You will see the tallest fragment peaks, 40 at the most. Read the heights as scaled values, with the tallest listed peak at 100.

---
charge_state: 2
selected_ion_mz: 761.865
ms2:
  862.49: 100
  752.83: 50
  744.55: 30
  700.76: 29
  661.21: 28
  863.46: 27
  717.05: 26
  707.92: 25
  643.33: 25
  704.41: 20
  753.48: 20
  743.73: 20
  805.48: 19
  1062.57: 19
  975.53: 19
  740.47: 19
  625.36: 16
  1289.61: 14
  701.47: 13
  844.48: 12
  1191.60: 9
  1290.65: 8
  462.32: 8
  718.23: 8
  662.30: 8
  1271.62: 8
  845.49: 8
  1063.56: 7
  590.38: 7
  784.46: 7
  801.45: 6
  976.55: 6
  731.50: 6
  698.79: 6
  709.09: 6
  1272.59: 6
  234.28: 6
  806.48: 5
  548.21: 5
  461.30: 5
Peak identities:
234.28  y2+
462.32  y4+
590.38  y5+
704.41  y6+
805.48  y7+
862.49  y8+
975.53  y9+
1062.57  y10+
1191.60  y11+
461.30  b4+
548.21  b5+
1289.61  b12+
844.48  y8-H2O+
643.33  b6-H2O+
801.45  b8-H2O+
1271.62  b12-H2O+
661.21  b6+ or y12++
752.83  parent-H2O++
806.48  y7+ 13C
863.46  y8+ 13C
976.55  y9+ 13C
1063.56  y10+ 13C
1290.65  b12+ 13C
Candidate: TTEESLGTNQEVSK
Assignment confidence: firm
Modified residues: none; Elemental formula: C61H103N17O28; Intensity explained: 62%; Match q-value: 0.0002; Observed mass: 1521.715 Da; Stretches of unproven order: T1-E3, E11-V12, S13-K14

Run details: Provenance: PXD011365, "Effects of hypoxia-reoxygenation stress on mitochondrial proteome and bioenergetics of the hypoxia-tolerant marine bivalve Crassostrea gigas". The sample is from Magallana gigas. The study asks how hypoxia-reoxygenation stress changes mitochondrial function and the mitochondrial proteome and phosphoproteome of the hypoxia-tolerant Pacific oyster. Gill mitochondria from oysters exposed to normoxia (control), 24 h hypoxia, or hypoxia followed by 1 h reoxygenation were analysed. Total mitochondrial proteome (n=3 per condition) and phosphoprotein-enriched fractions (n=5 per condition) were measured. Conditions of this sample: material: gill mitochondria; extract: phosphoprotein-enriched mitochondrial proteins. Digest: trypsin. Expect fragment mass errors of up to 0.5 m/z.